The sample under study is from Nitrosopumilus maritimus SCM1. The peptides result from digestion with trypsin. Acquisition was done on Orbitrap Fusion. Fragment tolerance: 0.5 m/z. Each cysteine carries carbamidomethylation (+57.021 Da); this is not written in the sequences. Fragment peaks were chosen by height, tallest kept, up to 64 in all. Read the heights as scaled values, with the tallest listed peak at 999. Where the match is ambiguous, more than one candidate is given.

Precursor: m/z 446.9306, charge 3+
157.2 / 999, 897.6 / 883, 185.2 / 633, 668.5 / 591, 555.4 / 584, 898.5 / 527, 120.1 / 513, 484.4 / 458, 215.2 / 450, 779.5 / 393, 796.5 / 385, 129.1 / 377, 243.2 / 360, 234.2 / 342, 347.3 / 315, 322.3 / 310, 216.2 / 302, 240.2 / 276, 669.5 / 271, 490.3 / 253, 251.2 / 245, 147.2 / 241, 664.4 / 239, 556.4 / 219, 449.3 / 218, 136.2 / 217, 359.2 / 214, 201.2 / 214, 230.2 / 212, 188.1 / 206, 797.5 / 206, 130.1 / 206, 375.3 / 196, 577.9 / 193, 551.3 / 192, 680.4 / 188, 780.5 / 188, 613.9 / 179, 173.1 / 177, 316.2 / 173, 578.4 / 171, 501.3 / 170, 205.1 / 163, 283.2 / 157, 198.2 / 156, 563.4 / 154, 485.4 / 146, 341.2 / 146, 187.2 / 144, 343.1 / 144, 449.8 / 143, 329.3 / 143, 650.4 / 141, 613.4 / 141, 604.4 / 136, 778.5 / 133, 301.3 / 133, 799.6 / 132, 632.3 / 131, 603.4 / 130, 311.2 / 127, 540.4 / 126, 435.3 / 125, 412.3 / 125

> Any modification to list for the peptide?
None to report.

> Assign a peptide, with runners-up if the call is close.
1) IAGSLTQLAHLSK (0.99)

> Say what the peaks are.
129.1: y1-H2O, 147.2: y1, 157.2: a2, 185.2: b2, 234.2: y2, 301.3: a4, 311.2: b4-H2O, 329.3: b4, 347.3: y3, 449.3: y8(2+), 484.4: y4, 485.4: y4 M+1, 555.4: y5, 556.4: y5 M+1, 577.9: y11(2+), 613.4: y12(2+), 668.5: y6, 669.5: y6 M+1, 796.5: y7, 797.5: y7 M+1, 897.6: y8, 898.5: y8 M+1

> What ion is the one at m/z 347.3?
That peak, m/z 347.3, is y3: the last 3 residues (LSK), charge 1+.